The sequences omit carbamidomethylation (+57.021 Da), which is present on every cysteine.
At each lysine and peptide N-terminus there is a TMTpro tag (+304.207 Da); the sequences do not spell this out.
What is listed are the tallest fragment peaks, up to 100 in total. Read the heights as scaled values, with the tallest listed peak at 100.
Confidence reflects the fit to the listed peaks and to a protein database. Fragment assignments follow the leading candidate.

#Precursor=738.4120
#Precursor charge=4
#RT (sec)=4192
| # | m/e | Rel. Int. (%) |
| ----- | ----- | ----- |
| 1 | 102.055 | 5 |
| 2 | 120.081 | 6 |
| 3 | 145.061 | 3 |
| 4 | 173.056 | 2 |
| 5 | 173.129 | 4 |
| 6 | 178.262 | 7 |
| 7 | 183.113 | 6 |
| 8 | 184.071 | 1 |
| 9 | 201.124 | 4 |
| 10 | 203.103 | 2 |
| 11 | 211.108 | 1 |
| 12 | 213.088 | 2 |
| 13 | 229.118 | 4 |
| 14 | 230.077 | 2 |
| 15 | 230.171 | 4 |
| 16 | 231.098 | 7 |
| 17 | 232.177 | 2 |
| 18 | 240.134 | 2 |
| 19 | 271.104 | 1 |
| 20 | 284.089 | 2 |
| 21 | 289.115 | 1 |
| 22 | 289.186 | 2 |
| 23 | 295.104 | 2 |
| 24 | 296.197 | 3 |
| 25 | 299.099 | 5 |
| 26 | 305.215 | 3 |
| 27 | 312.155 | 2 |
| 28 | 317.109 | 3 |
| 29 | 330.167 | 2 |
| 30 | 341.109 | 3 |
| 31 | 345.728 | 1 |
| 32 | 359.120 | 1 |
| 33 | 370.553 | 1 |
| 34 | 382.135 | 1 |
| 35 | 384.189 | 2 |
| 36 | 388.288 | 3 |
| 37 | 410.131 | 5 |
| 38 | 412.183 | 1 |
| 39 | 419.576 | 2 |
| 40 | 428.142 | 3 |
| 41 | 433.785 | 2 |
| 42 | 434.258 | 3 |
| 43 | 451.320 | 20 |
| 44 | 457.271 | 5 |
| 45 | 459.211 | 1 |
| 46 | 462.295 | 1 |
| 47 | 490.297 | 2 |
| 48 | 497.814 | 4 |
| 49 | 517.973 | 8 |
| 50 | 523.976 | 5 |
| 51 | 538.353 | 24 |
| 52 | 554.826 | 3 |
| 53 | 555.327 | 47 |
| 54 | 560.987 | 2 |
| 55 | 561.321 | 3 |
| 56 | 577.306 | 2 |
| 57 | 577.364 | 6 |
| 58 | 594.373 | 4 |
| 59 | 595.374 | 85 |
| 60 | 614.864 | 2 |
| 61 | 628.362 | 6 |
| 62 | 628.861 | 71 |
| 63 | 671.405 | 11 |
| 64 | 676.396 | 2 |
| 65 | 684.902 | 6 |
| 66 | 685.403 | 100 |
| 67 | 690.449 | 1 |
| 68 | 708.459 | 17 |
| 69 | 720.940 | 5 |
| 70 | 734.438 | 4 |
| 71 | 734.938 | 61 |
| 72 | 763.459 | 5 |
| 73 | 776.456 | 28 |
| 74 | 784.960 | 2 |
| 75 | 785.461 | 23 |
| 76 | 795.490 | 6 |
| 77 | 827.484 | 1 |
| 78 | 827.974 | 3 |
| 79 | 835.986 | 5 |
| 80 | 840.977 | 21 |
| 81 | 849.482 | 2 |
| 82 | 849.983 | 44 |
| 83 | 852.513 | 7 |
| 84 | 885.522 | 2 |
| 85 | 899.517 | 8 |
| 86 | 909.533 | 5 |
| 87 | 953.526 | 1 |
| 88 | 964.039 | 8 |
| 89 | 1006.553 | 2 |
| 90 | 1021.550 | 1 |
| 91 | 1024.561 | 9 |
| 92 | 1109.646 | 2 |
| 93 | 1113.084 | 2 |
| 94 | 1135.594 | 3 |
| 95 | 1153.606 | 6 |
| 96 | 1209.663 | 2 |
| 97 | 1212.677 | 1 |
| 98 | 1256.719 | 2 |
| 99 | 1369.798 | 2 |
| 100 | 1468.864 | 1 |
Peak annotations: 451.320 [y1 +K] | 538.353 [y2 +S] | 595.374 [y3 +G] | 708.459 [y4 +L] | 795.490 [y5 +S] | 852.513 [y6 +G] | 909.533 [y7 +G] | 1024.561 [y8 +N[Deamidated]] | 1153.606 [y9 +E] | 577.306 [y9++] | 434.258 [b1 +E] | 433.785 [b2++ +K] | 462.295 [b3++ +G] | 497.814 [b4++ +A] | 1109.646 [b5 +D] | 555.327 [b5++] | 1256.719 [b6 +F] | 628.861 [b6++] | 1369.798 [b7 +L] | 685.403 [b7++] | 1468.864 [b8 +V] | 734.938 [b8++] | 785.461 [b9++ +T] | 849.983 [b10++ +E] | 899.517 [b11++ +V] | 964.039 [b12++ +E] | 1021.550 [b13++ +N[Deamidated]] | 577.364 [y3-H2O] | 289.186 [y3-H2O++] | 690.449 [y4-H2O] | 345.728 [y4-H2O++] | 1006.553 [y8-H2O] | 1135.594 [y9-H2O] | 676.396 [b7-H2O++] | 776.456 [b9-H2O++] | 840.977 [b10-H2O++] | 1113.084 [b16-H2O++] | 145.061 [internal GS] | 173.056 [internal N[Deamidated]G] | 173.129 [internal VT-CO] | 183.113 [internal VT-H2O] | 201.124 [internal VT] | 203.103 [internal TE-CO] | 211.108 [internal EV-H2O] | 213.088 [internal TE-H2O] | 229.118 [internal EV] | 230.077 [internal N[Deamidated]GG] | 231.098 [internal TE] | 312.155 [internal VTE-H2O] | 317.109 [internal N[Deamidated]GGS] | 330.167 [internal VTE] | 359.120 [internal EN[Deamidated]GG] | 459.211 [internal TEVE] | 102.055 [imm(E)] | 120.081 [imm(F)] | 305.215 [tag ion]
Match: EKGADFLVTEVEN[Deamidated]GGSLGSK, confident
Mass error: +2.4 ppm
Bond coverage: 19 of 19
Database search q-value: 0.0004
Source protein: Pyruvate kinase PKM (Pkm, P52480)
Protein positions: 187-206
Organism: Mus musculus
Order not fixed by the main ion series: none

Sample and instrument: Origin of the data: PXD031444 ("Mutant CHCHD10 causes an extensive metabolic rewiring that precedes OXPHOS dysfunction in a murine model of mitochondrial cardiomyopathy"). organism=Mus musculus. Experimental condition: material: heart. Digestion: trypsin. Mass spectrometer Orbitrap Fusion Lumos, fragmentation HCD.